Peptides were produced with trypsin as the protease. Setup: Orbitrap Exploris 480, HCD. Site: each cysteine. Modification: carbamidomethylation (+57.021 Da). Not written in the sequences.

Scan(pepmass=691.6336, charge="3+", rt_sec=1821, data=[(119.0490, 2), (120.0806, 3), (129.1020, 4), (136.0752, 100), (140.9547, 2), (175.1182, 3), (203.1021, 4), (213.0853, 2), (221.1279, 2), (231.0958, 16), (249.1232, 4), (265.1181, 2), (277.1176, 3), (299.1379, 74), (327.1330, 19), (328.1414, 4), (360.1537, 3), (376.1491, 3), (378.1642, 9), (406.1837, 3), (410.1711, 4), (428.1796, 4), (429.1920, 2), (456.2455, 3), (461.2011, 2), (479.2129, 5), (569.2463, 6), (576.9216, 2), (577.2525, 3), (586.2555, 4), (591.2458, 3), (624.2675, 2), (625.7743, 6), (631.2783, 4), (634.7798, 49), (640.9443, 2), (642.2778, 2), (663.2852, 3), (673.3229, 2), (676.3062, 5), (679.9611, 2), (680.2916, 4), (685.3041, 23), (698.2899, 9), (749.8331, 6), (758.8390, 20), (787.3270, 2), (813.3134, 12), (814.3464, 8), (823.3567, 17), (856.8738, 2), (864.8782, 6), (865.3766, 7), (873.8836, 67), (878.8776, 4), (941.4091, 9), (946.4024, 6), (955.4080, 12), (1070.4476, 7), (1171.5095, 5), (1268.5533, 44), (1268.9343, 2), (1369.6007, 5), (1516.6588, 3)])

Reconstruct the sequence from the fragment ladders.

The precursor is at m/z 691.6336, its charge is 3+, and its neutral mass is 2071.879 Da.

y fragments, read from the C-terminus, starting with one water and one proton (19.018):
y1 175.1182: +156.1004 = R
y3 406.1837: +231.0655 = perhaps A + C(+57.02) (order unknown)
y4 569.2463: +163.0626 = Y
y5 698.2899: +129.0436 = E
y6 813.3134: +115.0235 = D
y7 941.4091: +128.0957 = K
y8 1070.4476: +129.0385 = E
y9 1171.5095: +101.0619 = T
y10 1268.5533: +97.0438 = P
y11 1369.6007: +101.0474 = T
y12 1516.6588: +147.0581 = F
Remaining mass between the last y ion and MH+: 556.23 = an unassigned stretch

b series, read from the N-terminus, beginning at a proton (1.007):
b2 327.1330: +326.1257 = possibly Y + Y
b3 428.1796: +101.0466 = T

Across the two ladders, b 428.1796 to the complement of y 1516.6588: 129.06 = E

Together the steps give [326.1257 Da]TEFTPTEKDEY[231.0655 Da]R, with each open stretch written as its mass.

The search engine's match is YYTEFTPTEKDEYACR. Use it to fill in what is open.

Gap 326.1257 -> YY (326.127)
Gap 231.0655 -> AC[Carbamidomethyl] (231.068)
Whole peptide: calculated 2071.883 Da, measured 2071.879.

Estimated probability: 99%
Annotation:
* 136.0752 = immonium Y
* 299.1379 = a2
* 873.8836 = y14++
* 634.7798 = y10++
* 1268.5533 = y10
* 685.3041 = y11++
* 758.8390 = y12++
* 327.1330 = b2
* 823.3567 = y13++
* 231.0958 = int TE
* 955.4080 = y15++
* 813.3134 = y6
* 378.1642 = int TEF
* 941.4091 = y7
* 698.2899 = y5
* 814.3464 = y13-H2O++
* 865.3766 = y14-NH3++
* 1070.4476 = y8
* 749.8331 = y12-H2O++
* 946.4024 = y15-H2O++
* 864.8782 = y14-H2O++
* 625.7743 = y10-H2O++
* 569.2463 = y4
* 1171.5095 = y9
* 676.3062 = y11-H2O++
* 479.2129 = int TEFT
* 1369.6007 = y11
* 249.1232 = int FT
* 203.1021 = int TE-CO
* 586.2555 = y9++
* 428.1796 = b3
* 410.1711 = b3-H2O
* 120.0806 = immonium F
* 360.1537 = int TEF-H2O
* 406.1837 = y3
* 175.1182 = y1
* 1516.6588 = y12
* 277.1176 = int EF
* 577.2525 = y9-H2O++
* 456.2455 = int PTEK
* 265.1181 = int YT
* 213.0853 = int TE-H2O
* 221.1279 = int FT-CO
* 787.3270 = b6-H2O